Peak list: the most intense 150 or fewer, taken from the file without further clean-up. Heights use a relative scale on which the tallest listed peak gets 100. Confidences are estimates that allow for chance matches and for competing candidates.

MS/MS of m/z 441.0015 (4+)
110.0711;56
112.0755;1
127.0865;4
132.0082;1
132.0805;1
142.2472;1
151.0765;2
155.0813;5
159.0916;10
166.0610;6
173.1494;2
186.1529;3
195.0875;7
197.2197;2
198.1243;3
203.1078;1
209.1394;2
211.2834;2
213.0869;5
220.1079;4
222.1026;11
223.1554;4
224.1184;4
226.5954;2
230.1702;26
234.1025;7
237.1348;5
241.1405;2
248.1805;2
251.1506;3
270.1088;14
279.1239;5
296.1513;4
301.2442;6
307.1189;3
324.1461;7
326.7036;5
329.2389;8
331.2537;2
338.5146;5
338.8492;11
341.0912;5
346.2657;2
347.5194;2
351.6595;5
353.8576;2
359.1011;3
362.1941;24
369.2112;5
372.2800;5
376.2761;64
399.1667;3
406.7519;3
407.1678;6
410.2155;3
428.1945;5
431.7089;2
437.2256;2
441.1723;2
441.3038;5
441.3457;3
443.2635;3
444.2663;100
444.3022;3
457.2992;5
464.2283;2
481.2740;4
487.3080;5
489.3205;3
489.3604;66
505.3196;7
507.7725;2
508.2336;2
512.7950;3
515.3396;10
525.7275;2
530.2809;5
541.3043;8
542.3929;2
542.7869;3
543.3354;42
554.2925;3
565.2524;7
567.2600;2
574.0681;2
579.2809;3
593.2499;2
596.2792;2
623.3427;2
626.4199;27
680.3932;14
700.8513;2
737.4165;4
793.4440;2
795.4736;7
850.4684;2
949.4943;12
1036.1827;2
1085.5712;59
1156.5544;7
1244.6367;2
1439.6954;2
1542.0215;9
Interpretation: [TMT6plex]-VDVHGPDWHLK[TMT6plex]
Probability: 0.99
Calculated mass: 1759.9775 Da | Precursor mass error: -0.4 ppm | Explained intensity: 63% | Specificity: one end was not made by the enzyme | Order taken from the database: P6-D7
Explained peaks: y1 at 376.28, y2 at 489.36, y3 at 626.42, y4++ at 406.75, y6++ at 512.80, y7++ at 541.30, b1 at 329.24, b2 at 444.27, b3 at 543.34, b4 at 680.39, b5 at 737.42, b5++ at 369.21, b7 at 949.49, y4-NH3 at 795.47, a1 at 301.24, a3 at 515.34, internal-GP-CO at 127.09, internal-GP at 155.08, internal-HG at 195.09, internal-VH-CO at 209.14, internal-PD at 213.09, internal-HL-CO at 223.16, internal-VH at 237.13, internal-HL at 251.15, internal-GPD at 270.11, internal-WH-CO at 296.15, internal-WH at 324.15, internal-PDW at 399.17, internal-HGPD at 407.17, immonium H at 110.07, immonium W at 159.09, tag ion at 230.17

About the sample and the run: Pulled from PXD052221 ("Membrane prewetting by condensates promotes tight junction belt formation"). This sample is of Canis lupus familiaris origin. Recorded for this sample: strain: MDCK-II. The digestion used trypsin. Acquired on Orbitrap Fusion Lumos.